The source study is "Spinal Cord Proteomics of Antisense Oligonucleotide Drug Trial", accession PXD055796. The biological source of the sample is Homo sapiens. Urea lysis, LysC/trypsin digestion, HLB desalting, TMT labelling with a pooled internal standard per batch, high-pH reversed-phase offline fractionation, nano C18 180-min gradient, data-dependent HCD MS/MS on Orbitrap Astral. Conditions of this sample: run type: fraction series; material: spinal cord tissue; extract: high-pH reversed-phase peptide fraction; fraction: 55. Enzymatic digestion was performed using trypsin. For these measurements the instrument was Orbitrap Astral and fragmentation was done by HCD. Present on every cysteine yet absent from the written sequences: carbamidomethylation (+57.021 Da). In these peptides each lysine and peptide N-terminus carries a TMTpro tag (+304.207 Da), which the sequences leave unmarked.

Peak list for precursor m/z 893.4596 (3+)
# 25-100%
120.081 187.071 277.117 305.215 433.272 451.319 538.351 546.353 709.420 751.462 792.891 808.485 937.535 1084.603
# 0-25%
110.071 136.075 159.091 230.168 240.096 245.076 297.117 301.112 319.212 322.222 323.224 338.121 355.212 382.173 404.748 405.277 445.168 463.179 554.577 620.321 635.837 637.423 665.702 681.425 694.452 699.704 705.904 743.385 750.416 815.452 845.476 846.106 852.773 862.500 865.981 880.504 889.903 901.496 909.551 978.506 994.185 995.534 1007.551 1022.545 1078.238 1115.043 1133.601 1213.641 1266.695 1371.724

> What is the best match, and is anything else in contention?
1. QLYVEFEGEQGVDEGGVSK | 0.99

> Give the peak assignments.
451.32 = y1 | 538.35 = y2 | 637.42 = y3 | 319.21 = y3++ | 694.45 = y4 | 751.46 = y5 | 880.50 = y6 | 995.53 = y7 | 433.27 = b1 | 546.35 = b2 | 709.42 = b3 | 808.49 = b4 | 937.54 = b5 | 1084.60 = b6 | 1213.64 = b7 | 862.50 = y6-H2O | 978.51 = y7-NH3 | 1133.60 = y9-H2O | 1115.04 = y18-NH3++ | 405.28 = a1 | 681.43 = a3 | 187.07 = int EG | 245.08 = int DE | 277.12 = int EF | 463.18 = int EFEG | 120.08 = immonium F | 136.08 = immonium Y | 305.22 = whole tag

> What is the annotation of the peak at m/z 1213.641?
The identity of the m/z 1213.641 peak is b7: the first 7 residues (QLYVEFE), charge 1+.

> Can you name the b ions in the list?
b1, b2, b3, b4, b5, b6 and b7.

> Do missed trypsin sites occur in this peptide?
Count: 0.